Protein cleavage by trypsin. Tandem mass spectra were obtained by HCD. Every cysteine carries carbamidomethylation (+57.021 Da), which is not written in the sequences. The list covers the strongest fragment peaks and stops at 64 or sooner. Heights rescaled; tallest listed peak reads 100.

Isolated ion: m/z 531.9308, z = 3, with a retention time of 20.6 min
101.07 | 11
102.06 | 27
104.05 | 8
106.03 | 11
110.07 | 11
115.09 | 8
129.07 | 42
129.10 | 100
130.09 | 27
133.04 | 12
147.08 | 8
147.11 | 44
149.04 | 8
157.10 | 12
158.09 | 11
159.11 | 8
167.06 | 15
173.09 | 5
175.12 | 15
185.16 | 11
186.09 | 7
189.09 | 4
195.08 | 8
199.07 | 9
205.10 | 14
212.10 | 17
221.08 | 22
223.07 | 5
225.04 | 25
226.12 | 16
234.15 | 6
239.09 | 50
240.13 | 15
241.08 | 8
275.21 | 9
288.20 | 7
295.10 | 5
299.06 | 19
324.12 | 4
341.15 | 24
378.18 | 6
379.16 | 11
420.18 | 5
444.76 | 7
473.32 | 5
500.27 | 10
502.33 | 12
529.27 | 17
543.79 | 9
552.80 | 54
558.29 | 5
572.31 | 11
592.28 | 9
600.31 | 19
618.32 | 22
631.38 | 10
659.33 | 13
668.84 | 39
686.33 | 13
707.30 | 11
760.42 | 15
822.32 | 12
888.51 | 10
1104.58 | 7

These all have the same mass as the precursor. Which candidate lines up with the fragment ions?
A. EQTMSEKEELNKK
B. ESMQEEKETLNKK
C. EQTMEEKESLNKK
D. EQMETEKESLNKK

A, that is, EQTMSEKEELNKK. b and y ion matches: 11 for A, 3 for B, 7 for C and 4 for D.

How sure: 0.99
Peak assignments: 101.07 Q immonium | 102.06 a1 | 104.05 M immonium | 129.10 y1-H2O | 130.09 y1-NH3 | 147.11 y1 | 241.08 b2-NH3 | 275.21 y2 | 341.15 b3-H2O | 444.76 y7++ | 500.27 y8-H2O++ | 502.33 y4 | 543.79 y9-H2O++ | 552.80 y9++ | 618.32 y10++ | 631.38 y5 | 668.84 y11++ | 760.42 y6 | 888.51 y7 | 1104.58 y9